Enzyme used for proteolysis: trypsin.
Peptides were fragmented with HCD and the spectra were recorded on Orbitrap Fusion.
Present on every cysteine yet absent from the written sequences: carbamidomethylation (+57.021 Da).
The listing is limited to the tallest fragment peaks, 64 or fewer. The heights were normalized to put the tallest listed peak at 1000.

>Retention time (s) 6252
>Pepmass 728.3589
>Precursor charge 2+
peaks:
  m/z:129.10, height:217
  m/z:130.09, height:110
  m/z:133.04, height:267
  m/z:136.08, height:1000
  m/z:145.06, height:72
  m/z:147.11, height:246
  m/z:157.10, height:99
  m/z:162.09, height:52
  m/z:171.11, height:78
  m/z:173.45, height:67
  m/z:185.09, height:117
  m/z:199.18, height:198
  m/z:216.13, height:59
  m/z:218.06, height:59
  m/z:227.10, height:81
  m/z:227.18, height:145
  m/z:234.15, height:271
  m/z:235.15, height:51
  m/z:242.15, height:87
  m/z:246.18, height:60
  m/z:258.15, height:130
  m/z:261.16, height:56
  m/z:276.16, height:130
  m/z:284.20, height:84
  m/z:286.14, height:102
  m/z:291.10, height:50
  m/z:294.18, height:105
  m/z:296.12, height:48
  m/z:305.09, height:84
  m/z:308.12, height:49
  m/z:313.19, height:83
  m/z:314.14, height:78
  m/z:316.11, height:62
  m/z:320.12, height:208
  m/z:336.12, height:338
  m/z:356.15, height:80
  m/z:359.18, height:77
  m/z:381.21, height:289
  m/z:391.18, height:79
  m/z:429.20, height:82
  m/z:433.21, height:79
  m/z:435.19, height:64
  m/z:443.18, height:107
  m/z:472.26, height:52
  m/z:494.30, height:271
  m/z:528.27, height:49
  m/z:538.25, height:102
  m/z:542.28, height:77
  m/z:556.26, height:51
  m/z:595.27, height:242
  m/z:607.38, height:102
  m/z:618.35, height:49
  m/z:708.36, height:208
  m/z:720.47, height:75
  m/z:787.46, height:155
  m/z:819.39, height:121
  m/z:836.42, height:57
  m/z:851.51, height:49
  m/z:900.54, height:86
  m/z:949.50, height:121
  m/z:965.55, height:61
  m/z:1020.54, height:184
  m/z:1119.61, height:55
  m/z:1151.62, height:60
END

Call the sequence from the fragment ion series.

Precursor neutral mass is 1454.703 Da (m/z 728.3589, charge state 2+).

The y-ion series, read from the C-terminus, with a start of 19.018 (water plus a proton):
y1 147.11: +128.09 = K
y2 234.15: +87.04 = S
y3 381.21: +147.06 = F
y4 494.30: +113.09 = L/I
y5 607.38: +113.08 = L/I
y6 720.47: +113.09 = L/I
y7 851.51: +131.04 = M
y8 965.55: +114.04 = N
y(n) 1151.62: +186.07 = possibly W, or A + D, or E + G (order not shown)
MH+ exceeds the last y ion by 304.09, corresponding to residues not identified by this step

Here is the b series, read from the N-terminus and starting from a proton (1.007):
b2 145.06: +144.05 = possibly G + S (order not shown)
b3 305.09: +160.03 = C(+57.02)

Result: [144.05]C[186.07]NMLLLFSK, incomplete where a mass is shown. Any L could be I.

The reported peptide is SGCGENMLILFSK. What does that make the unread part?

- SG: calculated 144.053, observed 144.05
- GE: calculated 186.064, observed 186.07
Calculated mass 1454.690 Da; observed 1454.703 Da.

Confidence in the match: good, 90%
Ions assigned: 129.10 -> y1-18, 130.09 -> y1-17, 133.04 -> imm. C(cam), 145.06 -> b2, 147.11 -> y1, 216.13 -> y2-18, 234.15 -> y2, 305.09 -> b3, 359.18 -> int(NML), 381.21 -> y3, 472.26 -> int(NMLI), 494.30 -> y4, 607.38 -> y5, 720.47 -> y6, 851.51 -> y7, 965.55 -> y8, 1151.62 -> y10
Looks chimeric with: DGYVALQLGFDEK [z=2] - 276.16 -> y2, 336.12 -> b3, 391.18 -> y3, 435.19 -> b4, 538.25 -> y4, 595.27 -> y5, 708.36 -> y6, 836.42 -> y7, 949.50 -> y8, 1020.54 -> y9, 1119.61 -> y10